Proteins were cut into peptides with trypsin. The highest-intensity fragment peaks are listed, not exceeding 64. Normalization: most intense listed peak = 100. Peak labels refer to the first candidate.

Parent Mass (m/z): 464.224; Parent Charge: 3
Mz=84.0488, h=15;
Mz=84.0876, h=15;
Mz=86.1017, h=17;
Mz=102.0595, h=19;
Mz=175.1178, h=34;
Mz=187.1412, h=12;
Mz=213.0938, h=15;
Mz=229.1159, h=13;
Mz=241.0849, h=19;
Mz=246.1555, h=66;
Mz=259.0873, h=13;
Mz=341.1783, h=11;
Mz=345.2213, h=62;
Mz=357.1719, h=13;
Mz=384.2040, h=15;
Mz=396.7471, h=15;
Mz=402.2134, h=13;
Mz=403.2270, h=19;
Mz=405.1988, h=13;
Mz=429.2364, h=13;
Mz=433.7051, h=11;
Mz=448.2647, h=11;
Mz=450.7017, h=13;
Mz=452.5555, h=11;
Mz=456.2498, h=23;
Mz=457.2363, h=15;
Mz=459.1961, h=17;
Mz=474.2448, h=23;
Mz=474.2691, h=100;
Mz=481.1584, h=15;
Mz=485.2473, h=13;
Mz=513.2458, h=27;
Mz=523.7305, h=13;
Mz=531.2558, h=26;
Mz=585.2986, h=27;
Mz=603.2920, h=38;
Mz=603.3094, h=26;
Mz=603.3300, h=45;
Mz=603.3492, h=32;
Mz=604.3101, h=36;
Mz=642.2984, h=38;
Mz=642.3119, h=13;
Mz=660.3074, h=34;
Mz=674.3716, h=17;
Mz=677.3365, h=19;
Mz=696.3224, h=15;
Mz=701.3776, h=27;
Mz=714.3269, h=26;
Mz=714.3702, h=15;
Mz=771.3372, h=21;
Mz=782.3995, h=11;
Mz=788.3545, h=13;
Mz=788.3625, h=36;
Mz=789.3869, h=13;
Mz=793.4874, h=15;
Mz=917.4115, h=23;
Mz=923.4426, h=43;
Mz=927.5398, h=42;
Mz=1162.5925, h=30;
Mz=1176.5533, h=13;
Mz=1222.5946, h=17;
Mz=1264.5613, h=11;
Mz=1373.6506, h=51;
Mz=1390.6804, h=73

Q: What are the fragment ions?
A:
* 474.2691 = y4
* 246.1555 = y2
* 345.2213 = y3
* 642.2984 = b5-18
* 788.3625 = b6
* 660.3074 = b5
* 175.1178 = y1
* 513.2458 = b4-18
* 585.2986 = y5-18
* 531.2558 = b4
* 603.3094 = y5
* 456.2498 = y4-18
* 917.4115 = b7
* 771.3372 = b6-17
* 384.2040 = b3-18
* 457.2363 = y4-17
* 402.2134 = b3
* 523.7305 = b8^2

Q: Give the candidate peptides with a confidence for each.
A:
1. C(+57.02)KIEEQEEVAR (very high)

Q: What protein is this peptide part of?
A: DNA polymerase III subunit alpha (dnaE, Q9ZJF9, Helicobacter pylori), residues 1088 to 1098.

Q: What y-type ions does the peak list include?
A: y1, y2, y3, y4 and y5.